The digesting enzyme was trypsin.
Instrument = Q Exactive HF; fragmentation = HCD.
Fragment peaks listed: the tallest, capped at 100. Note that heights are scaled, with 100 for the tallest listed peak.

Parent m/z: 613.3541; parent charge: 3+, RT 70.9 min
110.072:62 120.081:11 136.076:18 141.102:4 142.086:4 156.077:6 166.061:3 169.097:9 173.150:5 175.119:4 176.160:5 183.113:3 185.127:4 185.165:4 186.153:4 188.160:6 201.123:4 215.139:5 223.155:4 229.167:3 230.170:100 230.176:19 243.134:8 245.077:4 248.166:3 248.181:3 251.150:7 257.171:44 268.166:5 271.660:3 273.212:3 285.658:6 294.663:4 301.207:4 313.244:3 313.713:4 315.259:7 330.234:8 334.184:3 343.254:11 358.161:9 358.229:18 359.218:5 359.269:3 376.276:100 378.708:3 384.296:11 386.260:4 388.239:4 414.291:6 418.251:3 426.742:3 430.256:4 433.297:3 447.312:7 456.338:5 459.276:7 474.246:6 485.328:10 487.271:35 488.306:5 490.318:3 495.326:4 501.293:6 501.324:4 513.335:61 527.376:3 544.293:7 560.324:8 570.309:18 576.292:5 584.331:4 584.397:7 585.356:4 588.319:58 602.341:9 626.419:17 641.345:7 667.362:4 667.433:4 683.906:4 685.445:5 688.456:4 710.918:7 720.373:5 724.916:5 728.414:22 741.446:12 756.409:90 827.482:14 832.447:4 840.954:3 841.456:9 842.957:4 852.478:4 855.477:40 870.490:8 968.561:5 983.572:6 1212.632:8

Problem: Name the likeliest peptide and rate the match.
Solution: {"(+229.16)-QETPAVLEDLHK(+229.16)": 0.99}

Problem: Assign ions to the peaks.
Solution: 376.276 y1, 513.335 y2, 257.171 y2^2, 626.419 y3, 313.713 y3^2, 741.446 y4, 870.490 y5, 983.572 y6, 358.229 b1, 487.271 b2, 588.319 b3, 756.409 b5, 855.477 b6, 968.561 b7, 1212.632 b9, 495.326 y2-18, 852.478 y5-18, 426.742 y5-18^2, 570.309 b3-18, 667.362 b4-18, 330.234 a1, 459.276 a2, 560.324 a3, 728.414 a5, 827.482 a6, 141.102 int(PA-28), 169.097 int(PA), 215.139 int(LE-28), 223.155 int(LH-28), 243.134 int(LE), 245.077 int(ED), 251.150 int(LH), 268.166 int(PAV), 358.161 int(LED), 110.072 Imm-H, 230.170 cleaved tag

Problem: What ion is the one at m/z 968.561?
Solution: m/z 968.561 corresponds to b7, i.e. the first 7 residues (QETPAVL), charge 1+.